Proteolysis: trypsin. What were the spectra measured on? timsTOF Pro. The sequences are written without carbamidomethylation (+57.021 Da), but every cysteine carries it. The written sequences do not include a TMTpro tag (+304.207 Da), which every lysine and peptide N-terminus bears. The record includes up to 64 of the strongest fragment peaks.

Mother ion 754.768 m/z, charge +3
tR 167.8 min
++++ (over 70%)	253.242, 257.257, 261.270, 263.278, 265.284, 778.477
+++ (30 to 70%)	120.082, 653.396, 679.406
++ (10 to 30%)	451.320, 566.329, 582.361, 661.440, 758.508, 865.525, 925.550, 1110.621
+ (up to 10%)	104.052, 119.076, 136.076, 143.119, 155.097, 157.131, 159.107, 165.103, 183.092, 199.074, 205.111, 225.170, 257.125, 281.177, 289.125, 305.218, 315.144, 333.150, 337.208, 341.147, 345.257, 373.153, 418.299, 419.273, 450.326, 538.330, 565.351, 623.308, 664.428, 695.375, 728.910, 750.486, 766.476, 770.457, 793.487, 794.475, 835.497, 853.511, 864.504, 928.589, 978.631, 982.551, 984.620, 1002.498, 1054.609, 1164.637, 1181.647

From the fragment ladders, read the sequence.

Precursor (3+) at m/z 754.768: neutral mass 2261.282 Da.

y series read C-terminus first; origin at water plus a proton (19.018):
y1 451.320: +432.302 = K(+304.21)
y2 582.361: +131.041 = M
y3 653.396: +71.035 = A
y4 766.476: +113.080 = L/I
y5 853.511: +87.035 = S
y6 982.551: +129.040 = E
MH+ exceeds the last y ion by 1279.74, corresponding to an unread stretch

b ions: N-terminus first, starting mass one proton (1.007):
b2 566.329: +565.322 = perhaps F + N, after taking off the terminal +304.21 (order unknown)
b3 679.406: +113.077 = L/I
b4 778.477: +99.071 = V
b5 925.550: +147.073 = F
b7 1110.621: +185.071 = perhaps A + N, or G + Q (order unknown)
b8 1181.647: +71.026 = A

Across the two ladders, b 1181.647 to the complement of y 982.551: 99.10 = V

Combined: [565.322]LVF[185.071]AVESLAMK. These steps give only the mass of each gap. Mass does not tell L from I, so L stands for either.

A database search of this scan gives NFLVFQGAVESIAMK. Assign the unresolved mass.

[TMTpro]-NF accounts for the 565.322 gap (calc. 565.318).
QG accounts for the 185.071 gap (calc. 185.080).
Calculated mass 2261.274 Da; observed 2261.282 Da.

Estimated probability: 99%
Peak annotations: b4 778.477 | imm F 120.082 | y3 653.396 | b3 679.406 | b5 925.550 | b2 566.329 | y2 582.361 | y1 451.320 | b7 1110.621 | y4 766.476 | y6 982.551 | b8 1181.647 | a4 750.486 | y5 853.511 | y5-H2O 835.497 | b8-NH3 1164.637 | internal-QGA 257.125 | a2 538.330 | imm M 104.052